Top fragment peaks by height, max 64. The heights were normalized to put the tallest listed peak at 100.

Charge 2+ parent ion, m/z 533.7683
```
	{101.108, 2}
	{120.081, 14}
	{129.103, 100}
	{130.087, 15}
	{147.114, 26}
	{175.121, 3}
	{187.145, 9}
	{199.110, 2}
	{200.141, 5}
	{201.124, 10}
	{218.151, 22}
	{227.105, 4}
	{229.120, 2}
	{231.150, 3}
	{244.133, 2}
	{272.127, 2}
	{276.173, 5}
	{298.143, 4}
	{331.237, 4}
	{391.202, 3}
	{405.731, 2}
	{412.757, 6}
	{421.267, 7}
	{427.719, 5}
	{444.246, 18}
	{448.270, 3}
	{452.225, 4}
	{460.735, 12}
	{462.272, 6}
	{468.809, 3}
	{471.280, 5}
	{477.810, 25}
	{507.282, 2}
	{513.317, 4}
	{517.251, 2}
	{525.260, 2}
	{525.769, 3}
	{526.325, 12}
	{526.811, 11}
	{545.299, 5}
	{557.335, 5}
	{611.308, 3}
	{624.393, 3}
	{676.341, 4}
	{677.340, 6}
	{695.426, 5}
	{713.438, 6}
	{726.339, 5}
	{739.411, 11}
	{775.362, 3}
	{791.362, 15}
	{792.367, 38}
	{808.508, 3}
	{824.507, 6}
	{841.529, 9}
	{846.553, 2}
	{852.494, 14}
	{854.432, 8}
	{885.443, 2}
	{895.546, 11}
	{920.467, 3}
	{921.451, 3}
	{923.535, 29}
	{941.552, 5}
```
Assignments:
147.11 y1 +K
218.15 y2 +A
444.25 y4 +PE
545.30 y5 +T
676.34 y6 +M
791.36 y7 +D
276.17 b2 +FK
391.20 b3 +D
129.10 y1-H2O
130.09 y1-NH3
200.14 y2-H2O
201.12 y2-NH3
525.26 prec-NH3²⁺
298.14 int(PEA)
101.11 imm(K)
120.08 imm(F)
Best hit: FKDMTPEAK
Conf.: 0.99
Intensity explained: 44% | Bonds covered: 6 of 8 | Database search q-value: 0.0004 | From protein: Flagellar motor switch protein FliN (fliN, A0A4P6HRB1) | Residues: 85-93 | Order taken from the database: F1-K2, P6-E7

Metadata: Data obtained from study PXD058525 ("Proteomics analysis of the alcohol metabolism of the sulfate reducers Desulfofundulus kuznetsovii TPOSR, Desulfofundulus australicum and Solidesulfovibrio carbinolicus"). Sample conditions: material: cells; genotype: wild type; treatment: electron donor: ethanol; dose: 20 mM; medium: sulfate basal medium with cobalt and vitamin B12; time: mid-exponential phase. The protease here was trypsin. Which instrument and fragmentation? Orbitrap Exploris 480 and HCD.